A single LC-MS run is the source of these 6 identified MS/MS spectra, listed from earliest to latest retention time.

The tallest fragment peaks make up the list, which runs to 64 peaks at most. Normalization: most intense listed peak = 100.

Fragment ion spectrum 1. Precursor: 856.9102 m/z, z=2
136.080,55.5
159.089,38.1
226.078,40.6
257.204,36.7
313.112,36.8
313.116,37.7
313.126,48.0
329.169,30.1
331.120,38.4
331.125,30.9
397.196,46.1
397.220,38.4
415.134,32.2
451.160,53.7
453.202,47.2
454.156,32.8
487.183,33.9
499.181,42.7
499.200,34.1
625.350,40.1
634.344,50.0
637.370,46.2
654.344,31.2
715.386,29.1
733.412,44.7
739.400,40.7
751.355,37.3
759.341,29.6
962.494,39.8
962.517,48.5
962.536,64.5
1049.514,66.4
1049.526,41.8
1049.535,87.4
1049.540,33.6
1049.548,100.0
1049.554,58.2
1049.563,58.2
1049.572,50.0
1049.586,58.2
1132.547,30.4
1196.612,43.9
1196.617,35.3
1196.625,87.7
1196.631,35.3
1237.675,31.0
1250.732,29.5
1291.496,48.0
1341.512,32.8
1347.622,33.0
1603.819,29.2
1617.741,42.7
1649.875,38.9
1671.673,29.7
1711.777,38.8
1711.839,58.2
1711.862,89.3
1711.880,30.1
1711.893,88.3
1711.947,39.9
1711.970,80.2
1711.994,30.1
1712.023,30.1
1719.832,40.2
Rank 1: ENSWFSTQVDTVATK, probability 0.90
Marked peaks:
136.080,55.5 = n/a
159.089,38.1 = n/a
226.078,40.6 = n/a
257.204,36.7 = n/a
313.112,36.8 = n/a
313.116,37.7 = b3-18
313.126,48.0 = n/a
329.169,30.1 = n/a
331.120,38.4 = n/a
331.125,30.9 = b3
397.196,46.1 = n/a
397.220,38.4 = n/a
415.134,32.2 = n/a
451.160,53.7 = n/a
453.202,47.2 = n/a
454.156,32.8 = n/a
487.183,33.9 = n/a
499.181,42.7 = n/a
499.200,34.1 = n/a
625.350,40.1 = n/a
634.344,50.0 = y6
637.370,46.2 = n/a
654.344,31.2 = n/a
715.386,29.1 = n/a
733.412,44.7 = y7
739.400,40.7 = n/a
751.355,37.3 = n/a
759.341,29.6 = n/a
962.494,39.8 = n/a
962.517,48.5 = y9
962.536,64.5 = n/a
1049.514,66.4 = n/a
1049.526,41.8 = n/a
1049.535,87.4 = n/a
1049.540,33.6 = n/a
1049.548,100.0 = y10
1049.554,58.2 = n/a
1049.563,58.2 = n/a
1049.572,50.0 = n/a
1049.586,58.2 = n/a
1132.547,30.4 = n/a
1196.612,43.9 = n/a
1196.617,35.3 = y11
1196.625,87.7 = n/a
1196.631,35.3 = n/a
1237.675,31.0 = n/a
1250.732,29.5 = n/a
1291.496,48.0 = n/a
1341.512,32.8 = n/a
1347.622,33.0 = n/a
1603.819,29.2 = n/a
1617.741,42.7 = n/a
1649.875,38.9 = n/a
1671.673,29.7 = n/a
1711.777,38.8 = n/a
1711.839,58.2 = n/a
1711.862,89.3 = n/a
1711.880,30.1 = n/a
1711.893,88.3 = n/a
1711.947,39.9 = n/a
1711.970,80.2 = n/a
1711.994,30.1 = n/a
1712.023,30.1 = n/a
1719.832,40.2 = n/a

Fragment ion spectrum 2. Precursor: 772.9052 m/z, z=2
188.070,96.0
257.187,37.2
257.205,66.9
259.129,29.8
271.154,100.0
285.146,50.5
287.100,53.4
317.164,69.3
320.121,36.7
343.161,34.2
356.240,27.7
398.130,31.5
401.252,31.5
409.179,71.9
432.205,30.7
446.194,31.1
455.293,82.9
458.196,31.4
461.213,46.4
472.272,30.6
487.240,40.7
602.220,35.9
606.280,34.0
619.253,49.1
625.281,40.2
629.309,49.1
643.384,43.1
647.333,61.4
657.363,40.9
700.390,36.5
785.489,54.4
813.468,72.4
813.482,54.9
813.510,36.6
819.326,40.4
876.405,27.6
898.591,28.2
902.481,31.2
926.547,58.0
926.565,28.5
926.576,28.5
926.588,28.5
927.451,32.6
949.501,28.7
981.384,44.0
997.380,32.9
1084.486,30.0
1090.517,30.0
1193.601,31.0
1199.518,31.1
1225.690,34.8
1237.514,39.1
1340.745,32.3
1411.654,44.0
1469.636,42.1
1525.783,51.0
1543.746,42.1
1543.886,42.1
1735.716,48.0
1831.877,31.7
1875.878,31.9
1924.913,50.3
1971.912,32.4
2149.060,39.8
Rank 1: KAGVVSTGLIQNGDW, probability 0.90
Marked peaks:
188.070,96.0 = n/a
257.187,37.2 = n/a
257.205,66.9 = n/a
259.129,29.8 = n/a
271.154,100.0 = n/a
285.146,50.5 = n/a
287.100,53.4 = n/a
317.164,69.3 = n/a
320.121,36.7 = y2
343.161,34.2 = n/a
356.240,27.7 = n/a
398.130,31.5 = n/a
401.252,31.5 = n/a
409.179,71.9 = n/a
432.205,30.7 = n/a
446.194,31.1 = n/a
455.293,82.9 = b5
458.196,31.4 = n/a
461.213,46.4 = n/a
472.272,30.6 = n/a
487.240,40.7 = n/a
602.220,35.9 = y5-17
606.280,34.0 = n/a
619.253,49.1 = y5
625.281,40.2 = n/a
629.309,49.1 = n/a
643.384,43.1 = b7
647.333,61.4 = n/a
657.363,40.9 = n/a
700.390,36.5 = b8
785.489,54.4 = a9
813.468,72.4 = n/a
813.482,54.9 = b9
813.510,36.6 = n/a
819.326,40.4 = n/a
876.405,27.6 = n/a
898.591,28.2 = n/a
902.481,31.2 = n/a
926.547,58.0 = n/a
926.565,28.5 = b10
926.576,28.5 = n/a
926.588,28.5 = n/a
927.451,32.6 = n/a
949.501,28.7 = n/a
981.384,44.0 = n/a
997.380,32.9 = n/a
1084.486,30.0 = n/a
1090.517,30.0 = y10
1193.601,31.0 = n/a
1199.518,31.1 = n/a
1225.690,34.8 = b13
1237.514,39.1 = n/a
1340.745,32.3 = n/a
1411.654,44.0 = n/a
1469.636,42.1 = n/a
1525.783,51.0 = n/a
1543.746,42.1 = n/a
1543.886,42.1 = n/a
1735.716,48.0 = n/a
1831.877,31.7 = n/a
1875.878,31.9 = n/a
1924.913,50.3 = n/a
1971.912,32.4 = n/a
2149.060,39.8 = n/a

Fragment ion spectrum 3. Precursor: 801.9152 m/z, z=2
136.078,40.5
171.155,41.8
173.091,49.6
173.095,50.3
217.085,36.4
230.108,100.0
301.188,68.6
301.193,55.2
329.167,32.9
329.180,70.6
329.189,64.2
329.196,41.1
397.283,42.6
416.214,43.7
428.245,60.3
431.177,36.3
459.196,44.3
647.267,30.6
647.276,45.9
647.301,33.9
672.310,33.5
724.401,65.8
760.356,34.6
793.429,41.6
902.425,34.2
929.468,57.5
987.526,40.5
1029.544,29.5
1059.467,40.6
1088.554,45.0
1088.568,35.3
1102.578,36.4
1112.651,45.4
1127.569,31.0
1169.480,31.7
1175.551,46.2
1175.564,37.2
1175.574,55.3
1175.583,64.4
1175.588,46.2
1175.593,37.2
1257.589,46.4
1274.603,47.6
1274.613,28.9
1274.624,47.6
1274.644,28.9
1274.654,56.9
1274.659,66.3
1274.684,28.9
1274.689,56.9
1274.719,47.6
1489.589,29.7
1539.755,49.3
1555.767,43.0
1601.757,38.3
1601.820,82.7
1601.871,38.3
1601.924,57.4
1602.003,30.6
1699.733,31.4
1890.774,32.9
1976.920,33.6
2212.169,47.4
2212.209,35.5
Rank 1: TAGVVSTNLIRNGDW, probability 0.90
Marked peaks:
136.078,40.5 = n/a
171.155,41.8 = n/a
173.091,49.6 = b2
173.095,50.3 = n/a
217.085,36.4 = n/a
230.108,100.0 = n/a
301.188,68.6 = a4
301.193,55.2 = n/a
329.167,32.9 = n/a
329.180,70.6 = b4
329.189,64.2 = n/a
329.196,41.1 = n/a
397.283,42.6 = n/a
416.214,43.7 = n/a
428.245,60.3 = b5
431.177,36.3 = n/a
459.196,44.3 = n/a
647.267,30.6 = n/a
647.276,45.9 = n/a
647.301,33.9 = y5
672.310,33.5 = n/a
724.401,65.8 = n/a
760.356,34.6 = n/a
793.429,41.6 = n/a
902.425,34.2 = n/a
929.468,57.5 = n/a
987.526,40.5 = n/a
1029.544,29.5 = n/a
1059.467,40.6 = n/a
1088.554,45.0 = y9
1088.568,35.3 = n/a
1102.578,36.4 = n/a
1112.651,45.4 = b11
1127.569,31.0 = n/a
1169.480,31.7 = n/a
1175.551,46.2 = n/a
1175.564,37.2 = n/a
1175.574,55.3 = n/a
1175.583,64.4 = y10
1175.588,46.2 = n/a
1175.593,37.2 = n/a
1257.589,46.4 = n/a
1274.603,47.6 = n/a
1274.613,28.9 = n/a
1274.624,47.6 = n/a
1274.644,28.9 = y11
1274.654,56.9 = n/a
1274.659,66.3 = n/a
1274.684,28.9 = n/a
1274.689,56.9 = n/a
1274.719,47.6 = n/a
1489.589,29.7 = n/a
1539.755,49.3 = n/a
1555.767,43.0 = n/a
1601.757,38.3 = n/a
1601.820,82.7 = n/a
1601.871,38.3 = n/a
1601.924,57.4 = n/a
1602.003,30.6 = n/a
1699.733,31.4 = n/a
1890.774,32.9 = n/a
1976.920,33.6 = n/a
2212.169,47.4 = n/a
2212.209,35.5 = n/a

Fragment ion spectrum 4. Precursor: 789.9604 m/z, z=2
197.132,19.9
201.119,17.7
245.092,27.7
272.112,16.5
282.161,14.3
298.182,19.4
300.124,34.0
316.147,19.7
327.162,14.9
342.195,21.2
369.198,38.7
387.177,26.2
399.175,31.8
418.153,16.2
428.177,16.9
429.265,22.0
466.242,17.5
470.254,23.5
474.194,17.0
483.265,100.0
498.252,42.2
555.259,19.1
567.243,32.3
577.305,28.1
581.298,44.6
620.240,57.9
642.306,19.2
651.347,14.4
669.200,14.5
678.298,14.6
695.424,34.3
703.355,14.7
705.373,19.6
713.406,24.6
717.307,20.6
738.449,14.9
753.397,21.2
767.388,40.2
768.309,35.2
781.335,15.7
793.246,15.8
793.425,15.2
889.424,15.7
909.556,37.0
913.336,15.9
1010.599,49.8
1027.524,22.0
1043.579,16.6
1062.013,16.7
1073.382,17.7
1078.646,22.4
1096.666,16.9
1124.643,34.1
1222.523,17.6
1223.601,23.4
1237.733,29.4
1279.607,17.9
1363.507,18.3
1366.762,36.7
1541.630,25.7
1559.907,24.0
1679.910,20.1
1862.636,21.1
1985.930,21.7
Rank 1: VIELNTTIVLPPRN, probability 0.99
Marked peaks:
197.132,19.9 = n/a
201.119,17.7 = n/a
245.092,27.7 = n/a
272.112,16.5 = n/a
282.161,14.3 = n/a
298.182,19.4 = n/a
300.124,34.0 = n/a
316.147,19.7 = n/a
327.162,14.9 = n/a
342.195,21.2 = n/a
369.198,38.7 = n/a
387.177,26.2 = n/a
399.175,31.8 = n/a
418.153,16.2 = n/a
428.177,16.9 = n/a
429.265,22.0 = n/a
466.242,17.5 = y4-17
470.254,23.5 = n/a
474.194,17.0 = n/a
483.265,100.0 = y4
498.252,42.2 = n/a
555.259,19.1 = n/a
567.243,32.3 = n/a
577.305,28.1 = n/a
581.298,44.6 = n/a
620.240,57.9 = n/a
642.306,19.2 = n/a
651.347,14.4 = n/a
669.200,14.5 = n/a
678.298,14.6 = n/a
695.424,34.3 = y6
703.355,14.7 = n/a
705.373,19.6 = n/a
713.406,24.6 = n/a
717.307,20.6 = n/a
738.449,14.9 = n/a
753.397,21.2 = n/a
767.388,40.2 = n/a
768.309,35.2 = n/a
781.335,15.7 = n/a
793.246,15.8 = n/a
793.425,15.2 = n/a
889.424,15.7 = n/a
909.556,37.0 = y8
913.336,15.9 = n/a
1010.599,49.8 = y9
1027.524,22.0 = n/a
1043.579,16.6 = n/a
1062.013,16.7 = n/a
1073.382,17.7 = n/a
1078.646,22.4 = b10-18
1096.666,16.9 = b10
1124.643,34.1 = y10
1222.523,17.6 = n/a
1223.601,23.4 = n/a
1237.733,29.4 = y11
1279.607,17.9 = n/a
1363.507,18.3 = n/a
1366.762,36.7 = y12
1541.630,25.7 = n/a
1559.907,24.0 = n/a
1679.910,20.1 = n/a
1862.636,21.1 = n/a
1985.930,21.7 = n/a

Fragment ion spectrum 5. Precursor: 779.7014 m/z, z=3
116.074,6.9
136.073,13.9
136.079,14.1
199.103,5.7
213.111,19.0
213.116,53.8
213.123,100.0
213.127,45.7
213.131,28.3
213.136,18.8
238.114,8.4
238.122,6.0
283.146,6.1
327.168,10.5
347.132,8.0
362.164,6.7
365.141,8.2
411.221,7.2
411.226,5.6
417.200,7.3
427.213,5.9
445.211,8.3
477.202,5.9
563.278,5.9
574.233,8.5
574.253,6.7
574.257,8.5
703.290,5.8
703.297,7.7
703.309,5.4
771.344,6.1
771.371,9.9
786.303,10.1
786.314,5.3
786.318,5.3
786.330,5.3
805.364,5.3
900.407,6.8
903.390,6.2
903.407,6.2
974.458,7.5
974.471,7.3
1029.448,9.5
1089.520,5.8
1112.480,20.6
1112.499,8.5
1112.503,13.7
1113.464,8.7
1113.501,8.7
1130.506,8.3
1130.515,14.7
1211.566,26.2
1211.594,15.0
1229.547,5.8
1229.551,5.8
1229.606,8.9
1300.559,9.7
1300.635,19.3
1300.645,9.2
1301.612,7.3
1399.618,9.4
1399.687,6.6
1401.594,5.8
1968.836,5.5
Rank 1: APSAPPSYEETVAVNSYYPTPP, probability 0.90
Marked peaks:
116.074,6.9 = n/a
136.073,13.9 = imm(Y)
136.079,14.1 = n/a
199.103,5.7 = n/a
213.111,19.0 = n/a
213.116,53.8 = n/a
213.123,100.0 = y2
213.127,45.7 = n/a
213.131,28.3 = n/a
213.136,18.8 = n/a
238.114,8.4 = n/a
238.122,6.0 = b3-18
283.146,6.1 = n/a
327.168,10.5 = b4
347.132,8.0 = n/a
362.164,6.7 = n/a
365.141,8.2 = n/a
411.221,7.2 = n/a
411.226,5.6 = y4
417.200,7.3 = n/a
427.213,5.9 = n/a
445.211,8.3 = int(PPSY)
477.202,5.9 = int(PSYE)
563.278,5.9 = n/a
574.233,8.5 = n/a
574.253,6.7 = int(PPSYE)
574.257,8.5 = n/a
703.290,5.8 = n/a
703.297,7.7 = int(PPSYEE)
703.309,5.4 = n/a
771.344,6.1 = n/a
771.371,9.9 = b8
786.303,10.1 = n/a
786.314,5.3 = n/a
786.318,5.3 = n/a
786.330,5.3 = n/a
805.364,5.3 = n/a
900.407,6.8 = b9
903.390,6.2 = n/a
903.407,6.2 = n/a
974.458,7.5 = n/a
974.471,7.3 = n/a
1029.448,9.5 = b10
1089.520,5.8 = n/a
1112.480,20.6 = b11-18
1112.499,8.5 = n/a
1112.503,13.7 = n/a
1113.464,8.7 = n/a
1113.501,8.7 = n/a
1130.506,8.3 = b11
1130.515,14.7 = n/a
1211.566,26.2 = b12-18
1211.594,15.0 = n/a
1229.547,5.8 = n/a
1229.551,5.8 = b12
1229.606,8.9 = n/a
1300.559,9.7 = n/a
1300.635,19.3 = n/a
1300.645,9.2 = n/a
1301.612,7.3 = n/a
1399.618,9.4 = n/a
1399.687,6.6 = b14
1401.594,5.8 = n/a
1968.836,5.5 = n/a

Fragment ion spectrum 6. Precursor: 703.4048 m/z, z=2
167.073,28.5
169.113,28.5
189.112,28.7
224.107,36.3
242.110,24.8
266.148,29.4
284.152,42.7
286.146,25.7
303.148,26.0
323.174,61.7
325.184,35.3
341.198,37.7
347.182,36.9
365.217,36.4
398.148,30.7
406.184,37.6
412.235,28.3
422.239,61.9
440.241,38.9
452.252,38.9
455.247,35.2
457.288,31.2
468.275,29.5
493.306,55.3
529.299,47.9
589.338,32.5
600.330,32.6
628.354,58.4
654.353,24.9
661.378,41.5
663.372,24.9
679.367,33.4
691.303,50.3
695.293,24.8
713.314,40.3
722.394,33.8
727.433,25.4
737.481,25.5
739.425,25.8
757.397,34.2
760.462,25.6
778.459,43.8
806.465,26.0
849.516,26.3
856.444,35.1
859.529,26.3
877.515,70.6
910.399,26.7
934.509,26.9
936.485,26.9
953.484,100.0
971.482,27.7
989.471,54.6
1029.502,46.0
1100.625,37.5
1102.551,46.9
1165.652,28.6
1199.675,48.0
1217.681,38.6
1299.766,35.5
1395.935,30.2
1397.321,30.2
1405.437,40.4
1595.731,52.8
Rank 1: AGPPVASVVVGPSVVA, probability 0.90
Marked peaks:
167.073,28.5 = n/a
169.113,28.5 = n/a
189.112,28.7 = n/a
224.107,36.3 = n/a
242.110,24.8 = n/a
266.148,29.4 = n/a
284.152,42.7 = n/a
286.146,25.7 = n/a
303.148,26.0 = n/a
323.174,61.7 = b4
325.184,35.3 = n/a
341.198,37.7 = n/a
347.182,36.9 = n/a
365.217,36.4 = int(PPVA)
398.148,30.7 = n/a
406.184,37.6 = n/a
412.235,28.3 = n/a
422.239,61.9 = b5
440.241,38.9 = n/a
452.252,38.9 = int(PPVAS)
455.247,35.2 = n/a
457.288,31.2 = n/a
468.275,29.5 = n/a
493.306,55.3 = n/a
529.299,47.9 = y6
589.338,32.5 = n/a
600.330,32.6 = n/a
628.354,58.4 = y7
654.353,24.9 = n/a
661.378,41.5 = b8-18
663.372,24.9 = n/a
679.367,33.4 = b8
691.303,50.3 = n/a
695.293,24.8 = n/a
713.314,40.3 = n/a
722.394,33.8 = n/a
727.433,25.4 = y8
737.481,25.5 = n/a
739.425,25.8 = n/a
757.397,34.2 = n/a
760.462,25.6 = n/a
778.459,43.8 = b9
806.465,26.0 = n/a
849.516,26.3 = a10
856.444,35.1 = n/a
859.529,26.3 = n/a
877.515,70.6 = b10
910.399,26.7 = n/a
934.509,26.9 = n/a
936.485,26.9 = n/a
953.484,100.0 = n/a
971.482,27.7 = n/a
989.471,54.6 = n/a
1029.502,46.0 = n/a
1100.625,37.5 = b13-18
1102.551,46.9 = n/a
1165.652,28.6 = n/a
1199.675,48.0 = b14-18
1217.681,38.6 = b14
1299.766,35.5 = n/a
1395.935,30.2 = n/a
1397.321,30.2 = n/a
1405.437,40.4 = n/a
1595.731,52.8 = n/a

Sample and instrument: The sample was sourced from Homo sapiens. HLA-DQ-bound peptides were purified with an HLA-DQ-specific antibody from 16 HLA-homozygous B lymphoblastoid cell lines covering 14 frequent HLA-DQ molecules. The data were used to train and evaluate a peptide presentation predictor and to test whether trans-only HLA-DQ alpha/beta variants contribute to the HLA-DQ immunopeptidome. Each cell line's eluate was fractionated by reversed-phase HPLC, and each fraction was run separately. Measurement was carried out with no protease digestion. Spectra were acquired on TripleTOF 5600.